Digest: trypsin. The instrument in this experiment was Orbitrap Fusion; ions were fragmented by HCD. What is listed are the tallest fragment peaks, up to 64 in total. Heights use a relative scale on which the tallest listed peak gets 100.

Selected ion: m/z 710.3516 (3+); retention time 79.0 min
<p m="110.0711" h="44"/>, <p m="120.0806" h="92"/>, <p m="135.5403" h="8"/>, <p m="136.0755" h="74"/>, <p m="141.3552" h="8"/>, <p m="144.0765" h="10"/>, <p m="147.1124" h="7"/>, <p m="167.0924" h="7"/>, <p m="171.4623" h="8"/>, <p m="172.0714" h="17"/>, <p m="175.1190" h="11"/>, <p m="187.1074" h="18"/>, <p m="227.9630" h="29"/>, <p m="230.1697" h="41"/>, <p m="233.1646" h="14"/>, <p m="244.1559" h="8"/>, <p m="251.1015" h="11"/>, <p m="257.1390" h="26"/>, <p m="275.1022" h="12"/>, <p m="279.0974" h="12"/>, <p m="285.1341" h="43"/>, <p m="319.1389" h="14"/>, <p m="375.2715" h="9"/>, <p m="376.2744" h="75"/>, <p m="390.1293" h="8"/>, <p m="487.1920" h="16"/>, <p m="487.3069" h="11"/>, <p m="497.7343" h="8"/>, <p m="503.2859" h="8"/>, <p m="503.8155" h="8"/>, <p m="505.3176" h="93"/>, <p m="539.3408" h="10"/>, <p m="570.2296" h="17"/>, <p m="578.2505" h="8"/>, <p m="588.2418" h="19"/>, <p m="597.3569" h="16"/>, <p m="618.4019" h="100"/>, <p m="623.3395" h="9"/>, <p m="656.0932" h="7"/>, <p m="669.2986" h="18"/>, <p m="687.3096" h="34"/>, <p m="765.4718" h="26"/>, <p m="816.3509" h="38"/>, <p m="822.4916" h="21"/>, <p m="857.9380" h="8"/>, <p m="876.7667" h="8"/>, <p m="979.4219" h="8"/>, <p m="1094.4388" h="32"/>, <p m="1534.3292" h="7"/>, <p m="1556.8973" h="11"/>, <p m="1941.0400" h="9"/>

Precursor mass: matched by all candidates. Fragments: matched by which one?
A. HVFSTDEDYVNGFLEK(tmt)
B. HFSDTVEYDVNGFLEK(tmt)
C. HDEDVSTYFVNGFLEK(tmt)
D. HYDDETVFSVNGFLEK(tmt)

B
In terms of matched b and y ions, the counts are 8 for A, 12 for B, 6 for C and 6 for D.

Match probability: 99%
Annotation:
mz,ion
618.4019,y3
505.3176,y2
120.0806,imm. F
376.2744,y1
136.0755,imm. Y
110.0711,imm. H
285.1341,b2
230.1697,cleaved tag
816.3509,b7
687.3096,b6
1094.4388,b9
257.1390,a2
765.4718,y4
822.4916,y5
588.2418,b5
669.2986,b6-H2O
172.0714,int NG
570.2296,b5-H2O
487.1920,b4
319.1389,int NGF
279.0974,int YD
251.1015,int YD-CO
487.3069,y2-H2O
144.0765,int NG-CO
979.4219,b8
244.1559,y2-H2O++